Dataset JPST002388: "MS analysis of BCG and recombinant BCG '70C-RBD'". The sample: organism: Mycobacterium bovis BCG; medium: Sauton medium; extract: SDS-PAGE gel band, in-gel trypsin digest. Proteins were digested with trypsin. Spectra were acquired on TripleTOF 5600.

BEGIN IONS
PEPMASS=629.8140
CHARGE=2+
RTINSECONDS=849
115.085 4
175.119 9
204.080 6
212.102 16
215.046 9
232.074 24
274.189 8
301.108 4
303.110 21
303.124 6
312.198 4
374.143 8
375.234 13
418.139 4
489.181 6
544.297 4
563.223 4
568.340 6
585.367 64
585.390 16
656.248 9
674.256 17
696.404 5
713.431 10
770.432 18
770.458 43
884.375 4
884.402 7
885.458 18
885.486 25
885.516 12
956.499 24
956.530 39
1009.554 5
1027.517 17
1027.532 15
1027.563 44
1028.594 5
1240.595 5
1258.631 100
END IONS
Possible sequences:
- AC[+57.0215]AADGQPITVR | 99%
Calculated monoisotopic mass: 1257.6136 Da
Error: -0.1 ppm
Matched intensity: 72%
Cleavages seen: 9 of 11
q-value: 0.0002
Precursor neutral mass: 1257.613 Da
Matched peaks: 175.119 y(1), 204.080 a(2), 232.074 b(2), 274.189 y(2), 303.110 b(3), 374.143 b(4), 375.234 y(3), 418.139 internal C[+57.0215]AAD, 489.181 b(5), 568.340 y(5)-17, 585.367 y(5), 656.248 b(7)-18, 674.256 b(7), 696.404 y(6)-17, 713.431 y(6), 770.458 y(7), 884.402 b(9), 885.486 y(8), 956.530 y(9), 1009.554 y(10)-18, 1027.563 y(10), 1258.631 prec